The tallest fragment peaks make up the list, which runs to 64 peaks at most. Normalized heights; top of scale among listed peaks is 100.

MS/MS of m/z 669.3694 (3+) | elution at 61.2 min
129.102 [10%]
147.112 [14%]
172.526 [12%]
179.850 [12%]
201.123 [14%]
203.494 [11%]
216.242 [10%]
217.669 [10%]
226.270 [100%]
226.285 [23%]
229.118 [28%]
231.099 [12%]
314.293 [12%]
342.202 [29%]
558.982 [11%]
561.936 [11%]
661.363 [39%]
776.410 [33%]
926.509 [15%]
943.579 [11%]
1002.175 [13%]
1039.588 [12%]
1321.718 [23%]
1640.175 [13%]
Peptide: IDLITEPNAISQHDAIKK (strong)
Modifications: none; Matched intensity: 48%; Cleavages seen: 7 of 17; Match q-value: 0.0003; Protein's organism: Chlamydomonas reinhardtii; Order not fixed by the main ion series: I1-D2, T5-E6, P7-A9, S11-K17
Interpreted peaks:
129.102 [10%] <y1-H2O>
147.112 [14%] <y1>
172.526 [12%] <?>
179.850 [12%] <?>
201.123 [14%] <a2>
203.494 [11%] <?>
216.242 [10%] <?>
217.669 [10%] <?>
226.270 [100%] <?>
226.285 [23%] <?>
229.118 [28%] <b2>
231.099 [12%] <internal TE>
314.293 [12%] <?>
342.202 [29%] <b3>
558.982 [11%] <?>
561.936 [11%] <?>
661.363 [39%] <y12^2>
776.410 [33%] <y14^2>
926.509 [15%] <y8>
943.579 [11%] <?>
1002.175 [13%] <?>
1039.588 [12%] <y9>
1321.718 [23%] <y12>
1640.175 [13%] <?>

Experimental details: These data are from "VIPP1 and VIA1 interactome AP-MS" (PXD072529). Organisms in this study: Synechocystis sp. PCC 6803 and Chlamydomonas reinhardtii. Recorded for this sample: extract: co-immunoprecipitation eluate, in-gel trypsin digest. The enzyme used for digestion was trypsin. Fragmentation: HCD.